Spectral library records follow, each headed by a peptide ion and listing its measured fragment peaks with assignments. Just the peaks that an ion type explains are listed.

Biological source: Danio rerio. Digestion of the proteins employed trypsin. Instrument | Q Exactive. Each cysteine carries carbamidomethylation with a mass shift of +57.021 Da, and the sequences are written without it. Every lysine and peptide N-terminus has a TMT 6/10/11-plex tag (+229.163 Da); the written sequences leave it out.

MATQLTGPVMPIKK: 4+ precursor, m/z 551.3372
155.0822; 186 <int(GP)>
169.1337; 579 <int(PV-CO)>
197.1287; 180 <int(PV)>
230.1705; 764 <cleaved tag>
361.2110; 206 <b1>
376.2766; 999 <y1>
432.2492; 322 <b2>
472.3394; 968 <y4^2>
533.2959; 564 <b3>
537.8626; 277 <y5^2>
661.3565; 746 <b4>
943.6740; 310 <y4>
Conf.: very high, 99%

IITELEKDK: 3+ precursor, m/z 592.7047
102.0556; 34 <E immonium>
230.1703; 999 <cleaved tag>
315.2594; 168 <a1>
343.2540; 214 <b1>
376.2759; 394 <y1>
456.3389; 34 <b2>
491.3019; 70 <y2>
660.8903; 30 <y7^2>
686.4303; 103 <b4>
700.9238; 58 <b8^2>
717.4318; 66 <y8^2>
Conf.: very high, 99%